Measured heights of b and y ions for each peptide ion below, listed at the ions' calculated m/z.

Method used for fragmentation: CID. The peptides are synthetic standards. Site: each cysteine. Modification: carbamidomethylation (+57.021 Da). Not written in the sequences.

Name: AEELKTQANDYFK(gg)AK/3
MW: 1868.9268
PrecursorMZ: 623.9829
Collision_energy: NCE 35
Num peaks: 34
201.087 18 b2
218.150 3 y2
304.182 1 y4^2+
330.130 10 b3
385.713 6 y5^2+
400.711 1 b7^2+
436.230 3 b8^2+
443.214 9 b4
460.288 18 y3
493.251 4 b9^2+
500.248 7 y7^2+
535.767 8 y8^2+
550.765 16 b10^2+
571.309 4 b5
599.796 2 y9^2+
607.356 52 y4
632.296 3 b11^2+
650.320 6 y10^2+
672.356 3 b6
705.830 10 b12^2+
714.367 19 y11^2+
770.420 56 y5
800.415 7 b7
826.899 53 b13^2+
835.431 100 y13^2+
862.418 11 b14^2+
871.452 9 b8
885.446 27 y6
899.952 9 y14^2+
985.495 3 b9
999.489 8 y7
1070.526 2 y8
1100.522 8 b10
1263.585 1 b11

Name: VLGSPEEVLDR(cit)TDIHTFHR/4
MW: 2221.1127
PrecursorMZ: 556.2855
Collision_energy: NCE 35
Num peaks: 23
213.160 8 b2
357.213 3 b4
433.546 3 y10^3+
504.264 7 y12^3+
513.759 8 y8^2+
547.278 3 y13^3+
583.309 3 b6
592.302 6 y9^2+
598.812 1 b11^2+
622.643 53 y15^3+
649.815 25 y10^2+
651.654 4 y16^3+
670.661 100 y17^3+
697.353 5 y5
706.357 20 y11^2+
706.849 16 b13^2+
708.355 11 y18^3+
712.351 11 b7
755.892 7 y12^2+
811.420 12 b8
820.413 3 y13^2+
924.504 2 b9
933.461 4 y15^2+

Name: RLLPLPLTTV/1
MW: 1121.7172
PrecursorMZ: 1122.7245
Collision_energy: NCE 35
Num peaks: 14
320.182 2 y3
383.277 19 b3
433.266 1 y4
480.329 9 b4
530.318 100 y5
593.413 58 b5
643.403 5 y6
690.466 8 b6
740.455 40 y7
803.550 30 b7
853.539 49 y8
904.598 35 b8
966.623 7 y9
1005.646 91 b9